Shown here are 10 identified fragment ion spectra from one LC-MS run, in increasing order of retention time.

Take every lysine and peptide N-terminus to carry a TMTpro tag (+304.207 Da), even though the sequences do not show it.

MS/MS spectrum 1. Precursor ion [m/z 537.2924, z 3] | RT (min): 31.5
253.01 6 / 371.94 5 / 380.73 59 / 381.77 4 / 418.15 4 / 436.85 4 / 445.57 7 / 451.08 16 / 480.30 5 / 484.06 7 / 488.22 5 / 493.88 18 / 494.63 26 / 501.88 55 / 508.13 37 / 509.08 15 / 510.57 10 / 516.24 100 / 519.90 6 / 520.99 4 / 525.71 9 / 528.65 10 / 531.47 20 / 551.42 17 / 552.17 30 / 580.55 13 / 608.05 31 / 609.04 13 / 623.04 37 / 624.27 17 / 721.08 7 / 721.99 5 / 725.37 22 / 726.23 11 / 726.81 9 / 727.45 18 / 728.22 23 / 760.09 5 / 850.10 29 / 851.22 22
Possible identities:
* TSDIEHDGK: 98%
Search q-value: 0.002
Precursor neutral mass: 1608.855 Da
Marked peaks:
380.73  y4++
451.08  y1
494.63  b6++
501.88  y6++
508.13  y2
509.08  y2 M+1
552.17  b7++
580.55  b8++
608.05  b3
609.04  b3 M+1
623.04  y3
721.08  b4
760.09  y4
850.10  b5

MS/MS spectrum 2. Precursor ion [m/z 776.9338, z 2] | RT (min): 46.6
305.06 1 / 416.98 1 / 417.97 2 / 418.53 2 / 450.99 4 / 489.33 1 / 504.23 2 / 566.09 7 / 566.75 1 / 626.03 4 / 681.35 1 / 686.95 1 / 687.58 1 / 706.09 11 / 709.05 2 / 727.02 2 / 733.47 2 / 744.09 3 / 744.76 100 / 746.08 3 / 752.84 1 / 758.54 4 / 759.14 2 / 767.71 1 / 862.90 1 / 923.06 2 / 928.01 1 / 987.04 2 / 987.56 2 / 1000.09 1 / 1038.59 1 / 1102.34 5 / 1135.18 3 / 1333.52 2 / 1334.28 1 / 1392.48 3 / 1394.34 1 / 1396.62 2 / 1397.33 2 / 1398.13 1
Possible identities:
* LAHM[Oxidation]VDDK: 90%
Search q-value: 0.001
Precursor neutral mass: 1551.853 Da
Marked peaks:
417.97  b1
450.99  y1
566.09  y2
626.03  b3
1102.34  b7
1135.18  y7

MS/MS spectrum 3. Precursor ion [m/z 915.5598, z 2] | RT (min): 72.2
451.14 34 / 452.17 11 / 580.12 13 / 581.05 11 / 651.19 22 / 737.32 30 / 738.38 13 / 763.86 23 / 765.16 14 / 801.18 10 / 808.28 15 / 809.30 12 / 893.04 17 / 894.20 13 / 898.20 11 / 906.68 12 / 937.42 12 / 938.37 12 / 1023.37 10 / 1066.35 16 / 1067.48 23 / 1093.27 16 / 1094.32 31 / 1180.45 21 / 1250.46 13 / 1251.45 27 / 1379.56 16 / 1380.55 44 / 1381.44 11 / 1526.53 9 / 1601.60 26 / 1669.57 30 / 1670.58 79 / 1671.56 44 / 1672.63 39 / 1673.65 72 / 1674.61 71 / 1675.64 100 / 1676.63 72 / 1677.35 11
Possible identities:
* KAEELAEK: 99%
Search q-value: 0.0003
Precursor neutral mass: 1829.105 Da
Marked peaks:
451.14  y1
452.17  y1 M+1
580.12  y2
651.19  y3
737.32  b1
738.38  b1 M+1
808.28  b2
937.42  b3
1066.35  b4
1093.27  y7
1250.46  b6
1379.56  b7

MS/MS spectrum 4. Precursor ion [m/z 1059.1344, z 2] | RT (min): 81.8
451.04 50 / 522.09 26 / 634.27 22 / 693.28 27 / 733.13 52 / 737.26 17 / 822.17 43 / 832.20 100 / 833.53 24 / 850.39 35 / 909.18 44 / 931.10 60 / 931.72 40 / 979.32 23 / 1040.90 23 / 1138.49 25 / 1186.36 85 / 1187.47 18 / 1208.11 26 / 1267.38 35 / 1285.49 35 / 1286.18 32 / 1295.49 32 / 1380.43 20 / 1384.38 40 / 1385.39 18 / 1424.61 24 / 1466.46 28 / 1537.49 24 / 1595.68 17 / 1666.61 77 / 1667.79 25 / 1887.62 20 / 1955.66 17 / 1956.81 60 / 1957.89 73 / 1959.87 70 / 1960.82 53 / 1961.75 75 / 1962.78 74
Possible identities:
* KIESTQELEK: 99%
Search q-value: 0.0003
Precursor neutral mass: 2116.254 Da
Marked peaks:
451.04  y1
634.27  y8++
693.28  y3
737.26  b1
822.17  y4
850.39  b2
979.32  b3
1138.49  y7
1267.38  y8
1295.49  b6
1380.43  y9
1424.61  b7
1537.49  b8
1666.61  b9
1667.79  b9 M+1

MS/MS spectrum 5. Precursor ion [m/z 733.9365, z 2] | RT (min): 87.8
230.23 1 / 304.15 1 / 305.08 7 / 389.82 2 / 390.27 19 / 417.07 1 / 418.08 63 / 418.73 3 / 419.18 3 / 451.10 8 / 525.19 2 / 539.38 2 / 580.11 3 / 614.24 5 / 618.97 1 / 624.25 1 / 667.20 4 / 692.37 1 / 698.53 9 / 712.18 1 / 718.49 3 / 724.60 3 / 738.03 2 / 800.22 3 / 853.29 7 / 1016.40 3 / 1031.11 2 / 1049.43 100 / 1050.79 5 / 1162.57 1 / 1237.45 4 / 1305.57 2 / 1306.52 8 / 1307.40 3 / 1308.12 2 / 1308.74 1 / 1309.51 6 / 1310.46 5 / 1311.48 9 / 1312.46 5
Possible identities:
* IPVDASEK: 99%
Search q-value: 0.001
Precursor neutral mass: 1465.858 Da
Marked peaks:
390.27  a1
418.08  b1
451.10  y1
580.11  y2
614.24  b3
667.20  y3
800.22  b5
853.29  y5
1016.40  b7
1049.43  y7

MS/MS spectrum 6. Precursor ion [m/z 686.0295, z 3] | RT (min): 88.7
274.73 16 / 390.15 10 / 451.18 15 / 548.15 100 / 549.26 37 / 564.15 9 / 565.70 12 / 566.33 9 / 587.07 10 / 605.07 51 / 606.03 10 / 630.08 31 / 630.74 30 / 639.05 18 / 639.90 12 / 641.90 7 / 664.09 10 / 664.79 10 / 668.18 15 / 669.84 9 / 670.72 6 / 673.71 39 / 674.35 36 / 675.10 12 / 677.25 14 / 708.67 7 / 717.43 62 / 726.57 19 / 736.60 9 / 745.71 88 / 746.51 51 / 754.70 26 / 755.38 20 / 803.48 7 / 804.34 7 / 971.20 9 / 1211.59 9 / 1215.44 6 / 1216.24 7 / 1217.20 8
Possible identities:
* DLYYSTTESSGPK: 90%
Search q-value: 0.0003
Precursor neutral mass: 2055.067 Da
Marked peaks:
274.73  y2++
390.15  y5++
451.18  y1
548.15  y2
549.26  y2 M+1
565.70  b7-H2O++
587.07  y3-H2O
605.07  y3
606.03  y3 M+1
630.08  b8-H2O++
639.05  b8++
668.18  a3
673.71  b9-H2O++
675.10  y4-NH3
717.43  b10-H2O++
726.57  b10++
745.71  b11-H2O++
754.70  b11++
803.48  b12++

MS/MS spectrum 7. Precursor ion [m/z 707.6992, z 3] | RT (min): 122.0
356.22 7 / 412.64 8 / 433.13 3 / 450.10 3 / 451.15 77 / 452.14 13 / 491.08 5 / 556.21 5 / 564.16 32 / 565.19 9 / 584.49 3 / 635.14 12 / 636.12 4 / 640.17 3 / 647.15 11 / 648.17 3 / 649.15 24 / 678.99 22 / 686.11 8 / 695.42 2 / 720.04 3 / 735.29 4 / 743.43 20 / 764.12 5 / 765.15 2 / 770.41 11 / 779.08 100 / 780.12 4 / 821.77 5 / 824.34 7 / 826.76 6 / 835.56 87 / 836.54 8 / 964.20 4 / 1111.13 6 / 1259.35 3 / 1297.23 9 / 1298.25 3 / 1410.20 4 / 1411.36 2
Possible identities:
* WTQDEM[Oxidation]GEIM[Oxidation]IK: 99%
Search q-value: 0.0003
Precursor neutral mass: 2120.076 Da
Marked peaks:
356.22  y3++
412.64  y4++
433.13  y1-H2O
451.15  y1
452.14  y1 M+1
491.08  b1
556.21  b6++
564.16  y2
565.19  y2 M+1
584.49  b7++
635.14  y8-NH3++ or y8-H2O++
640.17  b8-H2O++
649.15  b8++
720.04  b3
770.41  b10-H2O++
779.08  b10++
824.34  y4
826.76  b11-H2O++
835.56  b11++
964.20  b5
1111.13  b6
1297.23  b8
1298.25  b8 M+1

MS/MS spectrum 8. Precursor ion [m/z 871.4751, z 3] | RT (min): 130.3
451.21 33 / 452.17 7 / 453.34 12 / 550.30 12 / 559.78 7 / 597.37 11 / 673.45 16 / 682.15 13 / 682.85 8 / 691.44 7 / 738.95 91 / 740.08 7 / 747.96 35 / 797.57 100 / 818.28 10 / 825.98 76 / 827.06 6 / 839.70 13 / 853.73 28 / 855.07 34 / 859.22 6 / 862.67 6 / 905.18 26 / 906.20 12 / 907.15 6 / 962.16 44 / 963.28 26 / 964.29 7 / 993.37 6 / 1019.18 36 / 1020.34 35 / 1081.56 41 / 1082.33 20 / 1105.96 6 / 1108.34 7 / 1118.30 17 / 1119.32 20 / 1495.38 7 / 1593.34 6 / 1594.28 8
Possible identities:
* AM[Oxidation]VNEQLSSTIVGGPEEVK: 90%
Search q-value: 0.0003
Precursor neutral mass: 2611.403 Da
Marked peaks:
451.21  y1
452.17  y1 M+1
453.34  y5++
550.30  y2
559.78  y8++
682.15  b10-H2O++
691.44  b10++
738.95  b11-H2O++
747.96  b11++
797.57  b12++
825.98  b13++
905.18  y5
906.20  y5 M+1
962.16  y6
963.28  y6 M+1
993.37  b6
1019.18  y7
1081.56  b18++
1118.30  y8
1119.32  y18++

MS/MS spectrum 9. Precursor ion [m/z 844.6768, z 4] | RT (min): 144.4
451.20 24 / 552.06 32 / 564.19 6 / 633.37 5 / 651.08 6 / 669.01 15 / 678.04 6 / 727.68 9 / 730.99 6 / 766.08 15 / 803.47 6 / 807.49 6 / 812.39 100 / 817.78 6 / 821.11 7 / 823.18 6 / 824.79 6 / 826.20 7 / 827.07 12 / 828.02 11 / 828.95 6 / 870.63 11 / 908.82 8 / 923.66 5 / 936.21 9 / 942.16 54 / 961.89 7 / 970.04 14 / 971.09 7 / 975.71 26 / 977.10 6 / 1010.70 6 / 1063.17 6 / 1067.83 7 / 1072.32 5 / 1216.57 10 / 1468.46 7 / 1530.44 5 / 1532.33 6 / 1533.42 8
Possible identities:
* EM[Oxidation]GIDGM[Oxidation]LTAVNSGQVDAAANDIDVTK: 90%
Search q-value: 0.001
Precursor neutral mass: 3374.678 Da
Marked peaks:
451.20  y1
552.06  y2
651.08  y3
727.68  b11++
766.08  y4
823.18  y13-H2O++
970.04  b16++
1010.70  y17++
1063.17  b18++

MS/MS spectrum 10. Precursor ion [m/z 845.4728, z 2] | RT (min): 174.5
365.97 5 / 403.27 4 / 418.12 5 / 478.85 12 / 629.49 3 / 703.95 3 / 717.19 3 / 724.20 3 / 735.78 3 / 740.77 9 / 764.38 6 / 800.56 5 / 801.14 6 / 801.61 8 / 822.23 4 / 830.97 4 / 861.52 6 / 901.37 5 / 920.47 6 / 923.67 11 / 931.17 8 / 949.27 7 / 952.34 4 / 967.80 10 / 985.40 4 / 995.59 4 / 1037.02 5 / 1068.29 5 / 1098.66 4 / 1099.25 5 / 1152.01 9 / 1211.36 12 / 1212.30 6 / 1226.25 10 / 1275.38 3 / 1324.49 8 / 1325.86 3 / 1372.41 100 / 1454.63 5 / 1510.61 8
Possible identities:
* LLNDPQLILM[Oxidation]EA: 90%
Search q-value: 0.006
Precursor neutral mass: 1688.931 Da
Marked peaks:
365.97  y3
418.12  b1
478.85  y4
985.40  b6
1211.36  b8
1212.30  b8 M+1
1324.49  b9
1454.63  b10-NH3

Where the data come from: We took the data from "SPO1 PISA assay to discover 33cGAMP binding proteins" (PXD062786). The sample was taken from Bacillus phage SPO1. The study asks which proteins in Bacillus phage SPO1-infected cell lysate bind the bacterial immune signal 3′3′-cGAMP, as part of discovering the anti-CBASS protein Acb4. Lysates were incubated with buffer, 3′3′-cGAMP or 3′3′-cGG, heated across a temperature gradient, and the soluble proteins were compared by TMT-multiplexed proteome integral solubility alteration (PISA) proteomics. Infected lysate plus ligand (200 µM) heated 48–58 °C; soluble fraction reduced, alkylated, precipitated, trypsin/LysC digested, TMTpro 16-plex labelled, pooled, high-pH fractionated (6); Orbitrap Eclipse with FAIMS, 180-min nanoLC, SPS-MS3 quantification. Conditions of this sample: material: phage-infected cell lysate; extract: soluble protein after heat treatment (PISA); multiplexed conditions: buffer control, 3′3′-cGAMP 200 µM, 3′3′-cGG 200 µM; heat gradient 48–58 °C. The protease here was trypsin. MS2 spectra: CID, acquired on Orbitrap Eclipse. Low-resolution MS/MS; allow 0.5 m/z on fragment masses.